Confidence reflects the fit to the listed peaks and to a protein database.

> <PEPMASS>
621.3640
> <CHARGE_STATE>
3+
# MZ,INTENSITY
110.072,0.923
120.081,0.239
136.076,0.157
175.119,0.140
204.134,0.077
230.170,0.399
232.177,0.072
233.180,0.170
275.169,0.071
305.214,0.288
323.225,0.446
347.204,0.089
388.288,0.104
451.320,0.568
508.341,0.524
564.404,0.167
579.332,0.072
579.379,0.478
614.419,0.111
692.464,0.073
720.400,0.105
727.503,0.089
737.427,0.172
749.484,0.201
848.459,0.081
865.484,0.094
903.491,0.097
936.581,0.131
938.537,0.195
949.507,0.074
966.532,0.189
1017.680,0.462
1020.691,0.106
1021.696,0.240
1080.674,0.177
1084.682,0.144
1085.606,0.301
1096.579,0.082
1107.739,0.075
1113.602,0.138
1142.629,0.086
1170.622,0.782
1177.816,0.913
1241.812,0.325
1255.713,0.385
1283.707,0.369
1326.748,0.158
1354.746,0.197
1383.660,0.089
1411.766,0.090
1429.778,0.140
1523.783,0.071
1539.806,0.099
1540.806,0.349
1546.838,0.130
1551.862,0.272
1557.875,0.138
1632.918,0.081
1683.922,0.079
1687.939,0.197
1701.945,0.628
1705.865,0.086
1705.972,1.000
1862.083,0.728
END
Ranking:
* [TMTpro]-RFEQTFGLAGK[TMTpro] - 0.99
Modifications: a TMTpro tag on the N-terminus and a TMTpro tag on K11
Calculated monoisotopic mass: 1861.0707 Da
Bond coverage: 8 of 10
From protein: mannosyl-oligosaccharide glucosidase (MOGS, A0A9F2RFU4)
Observed mass: 1861.070 Da
Fragment ions: imm(F) at 120.081, whole tag at 305.214, y1 at 451.320, y2 at 508.341, y3 at 579.379, y4 at 692.464, b3-NH3 at 720.400, b3 at 737.427, y5 at 749.484, b4-NH3 at 848.459, b4 at 865.484, a5 at 938.537, b5-NH3 at 949.507, b5 at 966.532, a6 at 1085.606, b6-NH3 at 1096.579, b6 at 1113.602, a7 at 1142.629, b7 at 1170.622, a8 at 1255.713, b8 at 1283.707, a9 at 1326.748, b9 at 1354.746, b10 at 1411.766, precursor at 1862.083

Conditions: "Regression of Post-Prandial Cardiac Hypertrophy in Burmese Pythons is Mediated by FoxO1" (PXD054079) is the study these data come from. Species sampled: Python bivittatus. Recorded for this sample: material: heart ventricle tissue; mixed: pooled feeding timepoints (TMT multiplex). Enzyme: trypsin. The peptides were measured on Q Exactive HF-X. Multiply charged fragments may be listed at their singly charged m/z, since the data were charge-deconvoluted.